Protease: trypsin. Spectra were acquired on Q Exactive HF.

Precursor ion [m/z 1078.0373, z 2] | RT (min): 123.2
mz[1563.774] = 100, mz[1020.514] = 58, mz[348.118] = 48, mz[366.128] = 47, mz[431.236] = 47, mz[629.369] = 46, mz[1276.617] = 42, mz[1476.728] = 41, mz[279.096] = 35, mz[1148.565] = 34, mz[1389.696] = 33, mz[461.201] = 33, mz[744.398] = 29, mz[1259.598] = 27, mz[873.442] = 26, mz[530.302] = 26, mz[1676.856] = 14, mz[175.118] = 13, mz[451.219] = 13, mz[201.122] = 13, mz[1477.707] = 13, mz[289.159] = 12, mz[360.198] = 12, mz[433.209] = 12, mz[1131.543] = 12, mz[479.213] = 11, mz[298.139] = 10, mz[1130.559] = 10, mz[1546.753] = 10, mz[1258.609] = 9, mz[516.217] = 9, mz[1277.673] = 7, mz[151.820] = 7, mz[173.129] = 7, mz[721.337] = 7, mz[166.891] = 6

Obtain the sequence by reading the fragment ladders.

Precursor: m/z 1078.0373; charge: 2+; neutral mass: 2154.060 Da.

y series, read from the C-terminus, starting from water plus a proton (19.018):
y1 175.118: +156.100 = R
y2 289.159: +114.041 = N
y3 360.198: +71.039 = A
y4 431.236: +71.038 = A
y5 530.302: +99.066 = V
y6 629.369: +99.067 = V
y7 744.398: +115.029 = D
y8 873.442: +129.044 = E
y9 1020.514: +147.072 = F
y10 1148.565: +128.051 = Q
y11 1276.617: +128.052 = Q
y12 1389.696: +113.079 = L/I
y13 1476.728: +87.032 = S
y14 1563.774: +87.046 = S
y15 1676.856: +113.082 = L/I
Last y ion to MH+: 478.21 = a stretch that the mass alone does not identify

Start at 1.007 (a proton) and follow the b series from the N-terminus:
b2 279.096: +278.089 = a gap consistent with D + Y, or M + M(+15.99)
b3 366.128: +87.032 = S
b4 479.213: +113.085 = L/I

What the steps support is {278.089}SLLSSLQQFEDVVAANR; they leave the rest open. L is written for L/I.

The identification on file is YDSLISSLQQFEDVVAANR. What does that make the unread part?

278.089 = YD (calculated 278.090)
Its calculated mass is 2154.059 Da, and the precursor gives 2154.060.

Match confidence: high, 99%
Ions assigned:
- 173.129: int. SL-28
- 175.118: y1
- 201.122: int. SL
- 279.096: b2
- 289.159: y2
- 348.118: b3-18
- 360.198: y3
- 366.128: b3
- 431.236: y4
- 451.219: a4
- 461.201: b4-18
- 479.213: b4
- 530.302: y5
- 629.369: y6
- 744.398: y7
- 873.442: y8
- 1020.514: y9
- 1130.559: y10-18
- 1131.543: y10-17
- 1148.565: y10
- 1258.609: y11-18
- 1259.598: y11-17
- 1276.617: y11
- 1389.696: y12
- 1476.728: y13
- 1477.707: y13 iso1
- 1546.753: y14-17
- 1563.774: y14
- 1676.856: y15